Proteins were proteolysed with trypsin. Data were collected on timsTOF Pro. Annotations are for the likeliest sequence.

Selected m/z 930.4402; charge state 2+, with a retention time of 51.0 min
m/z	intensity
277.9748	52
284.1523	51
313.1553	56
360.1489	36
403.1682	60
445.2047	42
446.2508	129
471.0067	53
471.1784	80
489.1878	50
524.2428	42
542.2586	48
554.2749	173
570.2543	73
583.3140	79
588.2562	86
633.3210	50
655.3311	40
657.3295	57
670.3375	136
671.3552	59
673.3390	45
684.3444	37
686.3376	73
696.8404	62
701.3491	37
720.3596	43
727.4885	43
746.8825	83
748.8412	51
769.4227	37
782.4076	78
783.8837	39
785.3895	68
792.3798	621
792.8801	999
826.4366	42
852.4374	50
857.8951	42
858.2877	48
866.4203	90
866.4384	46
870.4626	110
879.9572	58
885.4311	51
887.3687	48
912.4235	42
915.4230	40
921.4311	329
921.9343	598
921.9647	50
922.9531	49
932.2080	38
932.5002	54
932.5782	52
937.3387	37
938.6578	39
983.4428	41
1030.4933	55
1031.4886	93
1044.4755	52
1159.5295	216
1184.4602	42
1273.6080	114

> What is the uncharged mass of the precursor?
1858.866 Da. Working: subtract the proton mass 1.00728 from the m/z, then multiply by 2.

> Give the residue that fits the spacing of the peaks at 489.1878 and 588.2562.
It works out to 99.0684, which fits valine (V) (residue mass 99.0684).

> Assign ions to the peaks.
ion	m/z
y4+	446.2508
b4-H2O+	471.1784
b4+	489.1878
internal-PDVLE	554.2749
b5-H2O+	570.2543
y5+	583.3140
b5+	588.2562
y6+	670.3375
y12++	686.3376
b6+	701.3491
y7+	769.4227
y14-NH3++	783.8837
y14++	792.3798
b14++	792.8801
y8-H2O+	852.4374
y8+	870.4626
p-H2O++	921.4311
p-NH3++	921.9343
y9+	1030.4933
y10+	1159.5295

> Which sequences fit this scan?
1. EFPDVLEC[+57.0215]TVSHAVEK - confident

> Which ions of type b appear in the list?
b4, b5, b6 and b14.